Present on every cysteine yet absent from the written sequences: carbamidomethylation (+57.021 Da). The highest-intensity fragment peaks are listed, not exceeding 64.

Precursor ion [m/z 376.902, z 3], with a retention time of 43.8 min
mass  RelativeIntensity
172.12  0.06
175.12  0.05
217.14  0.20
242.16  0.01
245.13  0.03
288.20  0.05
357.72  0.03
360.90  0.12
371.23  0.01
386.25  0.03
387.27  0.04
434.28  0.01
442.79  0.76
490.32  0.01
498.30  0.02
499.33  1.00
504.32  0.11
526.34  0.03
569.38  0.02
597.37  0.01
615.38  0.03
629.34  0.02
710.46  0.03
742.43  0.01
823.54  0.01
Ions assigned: 175.12 (y(1)); 288.20 (y(2)); 387.27 (y(3)); 615.38 (y(5)); 386.25 (y(6)^2+); 442.79 (y(7)^2+); 499.33 (y(8)^2+); 245.13 (b(2)); 629.34 (b(5)); 742.43 (b(6)); 597.37 (y(5)-H2O); 434.28 (y(7)-NH3^2+); 490.32 (y(8)-H2O^2+); 217.14 (a(2)); 371.23 (parent-NH3^3+); 498.30 (internal LLRD)
Possible sequences:
1) MLLRDLVLR, 99%
PTMs: none
Monoisotopic mass: 1127.6849 Da
Observed mass: 1127.684 Da

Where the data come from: Conditions of this sample: run type: standard. The fragmentation method was HCD. The peptides are synthetic standards.